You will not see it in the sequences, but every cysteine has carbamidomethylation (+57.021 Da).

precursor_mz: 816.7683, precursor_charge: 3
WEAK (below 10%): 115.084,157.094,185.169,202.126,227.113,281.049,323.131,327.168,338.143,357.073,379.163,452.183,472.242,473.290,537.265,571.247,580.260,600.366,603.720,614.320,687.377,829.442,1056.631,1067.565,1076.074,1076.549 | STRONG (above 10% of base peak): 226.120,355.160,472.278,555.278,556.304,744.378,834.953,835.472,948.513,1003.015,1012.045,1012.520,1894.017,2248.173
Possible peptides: {"LSPQEPQPAQTSQITQNKPLSR": "90%"}
Molecular formula: C104H174N32O36
Mass error: +2.5 ppm
Matched intensity: 60%
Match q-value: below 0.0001
Stretches of unproven order: L1-S2, P6-Q7, P8-Q10, T11-Q13, I14-K18, P19-R22
Fragment assignments: 226.120 is internal-PQ, 355.160 is internal-PQE, 472.278 is y4+, 537.265 is b5-H2O+, 555.278 is b5+, 834.953 is y15++, 1003.015 is y18-H2O++, 1012.045 is y18++, 1056.631 is y9+, 1067.565 is y19-NH3++, 1076.074 is y19++, 1076.549 is b10+, 1894.017 is y17+, 2248.173 is y20+

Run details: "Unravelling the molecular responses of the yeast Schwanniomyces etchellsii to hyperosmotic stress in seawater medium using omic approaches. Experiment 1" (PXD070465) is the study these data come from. Recorded for this sample: organism: Schwanniomyces etchellsii; strain: CECT 11406; material: yeast cells. The proteins had been digested by trypsin. For these measurements the instrument was TripleTOF 6600+.